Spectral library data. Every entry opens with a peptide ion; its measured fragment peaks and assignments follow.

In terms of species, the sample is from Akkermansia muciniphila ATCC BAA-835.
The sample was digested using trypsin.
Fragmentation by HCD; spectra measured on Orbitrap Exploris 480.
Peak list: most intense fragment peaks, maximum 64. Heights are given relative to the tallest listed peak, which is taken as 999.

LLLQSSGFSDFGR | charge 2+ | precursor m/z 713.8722
101.071 84 Imm-Q
102.055 63
104.053 46
110.071 251
120.081 284 Imm-F
129.102 377
131.118 75
136.076 119
141.102 75
147.113 71
169.097 107
173.128 54
175.119 124 y(1)+
183.150 109
185.129 53
199.180 402 a(2)+
201.124 55
211.145 56
227.175 518 b(2)+
232.141 47 y(2)+
242.150 188 internal LQ
340.260 58 b(3)+
379.209 201 y(3)+
429.247 53
459.267 96
535.237 118 y(10)-H2O++
554.356 108
554.857 117
555.361 119
572.348 44
581.263 118 y(5)+
592.275 42 y(11)-NH3++
696.383 59
728.340 74 y(6)+
760.956 127
761.464 168
772.474 105
779.414 52
785.359 257 y(7)+
796.430 45
801.429 61
805.898 142
855.422 101
855.935 53
872.390 363 y(8)+
873.381 95
882.056 60
882.542 64
887.465 49
928.968 46
932.086 63
941.414 57 y(9)-H2O+
946.519 132
959.422 999 y(9)+
970.517 56
991.513 46
1005.608 58
1069.477 69 y(10)-H2O+
1070.451 192 y(10)-NH3+
1087.480 471 y(10)+
1094.523 44
1129.629 53
1200.565 349 y(11)+
1313.660 72 y(12)+
P(correct): 0.99

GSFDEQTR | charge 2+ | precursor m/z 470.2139
110.071 250
112.087 83 Imm-R-NH3
117.066 72 a(2)+
120.081 917 Imm-F
129.102 495
136.075 91
145.061 97 b(2)+
147.112 65
157.133 67
158.092 79 y(1)-NH3+
175.119 359 y(1)+
177.069 160
186.124 92
204.135 112
207.113 116
209.140 132
235.109 73
237.135 81
244.166 62
245.096 265
246.155 208
255.110 70
263.103 94
276.167 491 y(2)+
288.203 141
341.227 71
355.172 90
381.201 120
387.201 396 y(3)-NH3+
395.716 130
398.182 66 y(6)++
404.225 178 y(3)+
413.221 317
418.723 110
427.254 516
442.280 148
446.236 108
447.768 95
453.249 61
456.279 74
456.772 265
461.200 85
461.769 203
515.259 83 y(4)-H2O+
533.268 501 y(4)+
548.304 130
585.298 101
593.305 186
648.295 999 y(5)+
650.325 617
651.307 217
655.352 71
655.853 95
664.304 288
669.335 196
700.422 81
701.421 196
702.424 286
734.373 61
795.363 365 y(6)+
801.494 129
905.433 95
949.447 109
950.453 116
P(correct): 0.99

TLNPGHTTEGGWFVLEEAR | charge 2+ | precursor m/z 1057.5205
110.071 85 Imm-H
117.562 46
129.102 124
175.119 65 y(1)+
187.144 86 a(2)+
215.139 80 b(2)+
246.156 93 y(2)+
292.138 58 internal PGH
329.183 58 b(3)+
375.201 71 y(3)+
393.187 56 internal PGHT
483.258 31 b(5)+
504.242 52 y(4)+
592.318 68 a(6)+
617.325 108 y(5)+
620.315 106 b(6)+
623.287 45
668.410 43
716.392 59 y(6)+
721.362 81 b(7)+
807.389 70 y(14)-H2O++
816.395 140 y(14)++
822.398 33 b(8)+
844.908 41 y(15)++
863.460 88 y(7)+
875.924 40
884.429 223 y(16)-H2O++
893.434 826 y(16)++
893.932 999 y(16)++ isotope
932.946 44
933.436 56 b(9)-H2O+
941.450 57 y(17)-H2O++
941.948 92 y(17)-NH3++
950.454 193 y(17)++
950.953 293 y(17)++ isotope
991.514 44
1012.480 106
1013.498 51
1025.494 154
1030.516 116
1035.524 33
1040.019 46
1040.520 79
1048.520 240 prec-H2O++
1049.013 401 prec-NH3++
1050.546 31
1052.196 31
1098.892 40
1106.563 72 y(9)+
1163.583 221 y(10)+
1169.562 38
1251.613 52
1292.611 112 y(11)+
1293.633 84
1301.721 33
1393.681 204 y(12)+
1422.703 33
1494.725 241 y(13)+
1631.790 37 y(14)+
1632.805 51 y(14)+ isotope
1688.818 32 y(15)+
1689.817 39 y(15)+ isotope
1785.895 41
1786.828 63
P(correct): 0.99